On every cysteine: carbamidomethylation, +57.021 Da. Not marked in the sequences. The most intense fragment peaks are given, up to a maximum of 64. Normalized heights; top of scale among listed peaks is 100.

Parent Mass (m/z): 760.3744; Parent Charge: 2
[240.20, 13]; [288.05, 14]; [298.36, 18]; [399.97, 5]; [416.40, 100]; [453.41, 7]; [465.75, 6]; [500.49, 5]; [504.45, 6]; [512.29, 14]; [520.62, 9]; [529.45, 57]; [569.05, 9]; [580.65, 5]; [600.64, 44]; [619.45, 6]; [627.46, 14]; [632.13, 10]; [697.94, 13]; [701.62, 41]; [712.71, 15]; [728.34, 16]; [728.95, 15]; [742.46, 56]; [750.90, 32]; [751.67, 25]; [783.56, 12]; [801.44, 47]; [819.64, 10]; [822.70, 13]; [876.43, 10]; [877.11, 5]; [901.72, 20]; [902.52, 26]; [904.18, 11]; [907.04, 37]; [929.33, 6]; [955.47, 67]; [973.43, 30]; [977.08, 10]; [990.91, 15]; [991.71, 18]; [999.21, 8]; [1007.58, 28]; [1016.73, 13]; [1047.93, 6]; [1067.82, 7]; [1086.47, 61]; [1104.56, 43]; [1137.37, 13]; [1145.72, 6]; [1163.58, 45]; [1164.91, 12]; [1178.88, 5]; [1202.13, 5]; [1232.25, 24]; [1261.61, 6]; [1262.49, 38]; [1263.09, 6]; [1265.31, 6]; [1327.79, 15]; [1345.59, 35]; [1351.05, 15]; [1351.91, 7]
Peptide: [Acetyl]-SQVM[Oxidation]DEATALQLR
Certainty: probable, 85%
Next best: something unlisted - unlikely, 15%
Modifications: acetylation on the N-terminus and oxidation on M4; Elemental formula: C62H106N18O24S; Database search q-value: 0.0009; Protein match: Plectin (PLEC, Q15149); Observed mass: 1518.734 Da
Marked peaks: {"y3+": 416.40, "b10-H2O+": 1086.47, "y4+": 529.45, "b7-H2O+": 801.44, "y10+": 1163.58, "y5+": 600.64, "b10+": 1104.56, "y6+": 701.62, "y11+": 1262.49, "b12+": 1345.59, "precursor-H2O++": 750.90, "b9-H2O+": 973.43, "b8-H2O+": 902.52, "y8+": 901.72, "b9+": 991.71, "b12-H2O+": 1327.79, "y2+": 288.05, "y4-NH3+": 512.29, "y9+": 1016.73, "b2-H2O+": 240.20, "b7+": 819.64, "y11++": 632.13, "y10-H2O+": 1145.72, "b4+": 504.45, "b5+": 619.45}

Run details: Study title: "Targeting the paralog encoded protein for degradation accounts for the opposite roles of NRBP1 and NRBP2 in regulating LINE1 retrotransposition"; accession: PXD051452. Sample: Homo sapiens. The study asks how the paralogous pseudokinases NRBP1 and NRBP2 regulate LINE1 retrotransposition. Endogenous NRBP1/2 was immunoprecipitated from MCF-7 cells with an antibody recognising both proteins and compared with a normal rabbit IgG control, in three replicates, to define the interactome. enzyme=trypsin. Fragment tolerance: 0.5 m/z.